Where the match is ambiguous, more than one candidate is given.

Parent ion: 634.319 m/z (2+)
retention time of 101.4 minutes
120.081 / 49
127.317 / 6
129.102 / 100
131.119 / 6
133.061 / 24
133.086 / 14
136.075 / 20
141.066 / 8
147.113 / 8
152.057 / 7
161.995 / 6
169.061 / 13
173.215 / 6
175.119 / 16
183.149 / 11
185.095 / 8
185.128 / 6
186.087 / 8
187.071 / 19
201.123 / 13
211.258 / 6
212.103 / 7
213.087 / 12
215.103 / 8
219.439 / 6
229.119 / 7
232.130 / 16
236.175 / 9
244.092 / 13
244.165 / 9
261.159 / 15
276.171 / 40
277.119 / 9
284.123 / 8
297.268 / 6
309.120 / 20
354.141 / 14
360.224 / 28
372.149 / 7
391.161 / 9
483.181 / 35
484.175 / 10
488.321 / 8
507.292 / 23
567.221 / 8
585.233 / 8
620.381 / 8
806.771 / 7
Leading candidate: EGANEFIFKVN
Match confidence: firm, 99%
Mods: none | Chemical formula: C58H86N14O18 | Theoretical neutral mass: 1266.6245 Da | Intensity explained: 37% | Bonds covered: 7 of 10 | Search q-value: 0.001 | Measured neutral mass: 1266.623 Da | Cleavage: one end was not made by the enzyme
Labelled peaks: {"Imm-F": 120.081, "y1": 133.061, "b2-H2O": 169.061, "b2": 187.071, "y2-NH3": 215.103, "y2": 232.130, "b4-H2O": 354.141, "y3": 360.224, "b4": 372.149, "int. NEF": 391.161, "b5-H2O": 483.181, "int. IFKV": 488.321, "y4": 507.292, "y5": 620.381}

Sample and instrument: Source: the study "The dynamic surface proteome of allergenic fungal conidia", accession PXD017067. Sample details: strain: CEA10; material: resting conidia. Protein digestion was performed with trypsin. Instrument: Q Exactive.